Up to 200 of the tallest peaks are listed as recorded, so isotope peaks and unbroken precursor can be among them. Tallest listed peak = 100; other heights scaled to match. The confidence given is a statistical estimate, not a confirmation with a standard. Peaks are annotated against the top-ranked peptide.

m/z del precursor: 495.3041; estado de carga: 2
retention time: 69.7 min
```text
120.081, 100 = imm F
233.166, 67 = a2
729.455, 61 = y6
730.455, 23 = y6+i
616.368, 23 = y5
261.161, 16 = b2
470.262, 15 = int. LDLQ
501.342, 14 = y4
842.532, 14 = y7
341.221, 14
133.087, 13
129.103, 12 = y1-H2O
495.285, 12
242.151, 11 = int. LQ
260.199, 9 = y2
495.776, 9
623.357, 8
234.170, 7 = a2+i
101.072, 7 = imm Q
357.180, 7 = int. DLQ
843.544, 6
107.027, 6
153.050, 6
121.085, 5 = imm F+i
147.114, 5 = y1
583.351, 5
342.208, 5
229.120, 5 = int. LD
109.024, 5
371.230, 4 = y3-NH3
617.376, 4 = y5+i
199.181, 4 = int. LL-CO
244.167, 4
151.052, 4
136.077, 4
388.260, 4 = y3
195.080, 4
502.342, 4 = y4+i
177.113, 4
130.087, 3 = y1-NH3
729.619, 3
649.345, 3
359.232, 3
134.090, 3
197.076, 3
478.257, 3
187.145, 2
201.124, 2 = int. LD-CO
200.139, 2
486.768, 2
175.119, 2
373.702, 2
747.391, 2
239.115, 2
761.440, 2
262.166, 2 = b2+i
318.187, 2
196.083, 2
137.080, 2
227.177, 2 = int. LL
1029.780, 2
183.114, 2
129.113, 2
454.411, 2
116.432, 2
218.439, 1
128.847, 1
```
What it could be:
- FLLDLQIK | 0.99
Elemental formula: C48H80N10O12
Calculated mass: 988.5957 Da
Bonds covered: 7 of 7
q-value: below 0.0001
Taxon: Saccharomyces cerevisiae
Precursor neutral mass: 988.594 Da
Order not shown by the fragments: none

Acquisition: Taxonomy: Saccharomyces cerevisiae. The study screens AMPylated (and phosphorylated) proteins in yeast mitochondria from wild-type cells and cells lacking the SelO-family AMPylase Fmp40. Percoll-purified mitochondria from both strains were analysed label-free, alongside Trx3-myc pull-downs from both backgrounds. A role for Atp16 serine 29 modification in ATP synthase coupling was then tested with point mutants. Sample conditions: material: mitochondria; method: Orbitrap Exploris 480, DDA positive mode. For digestion, trypsin was used.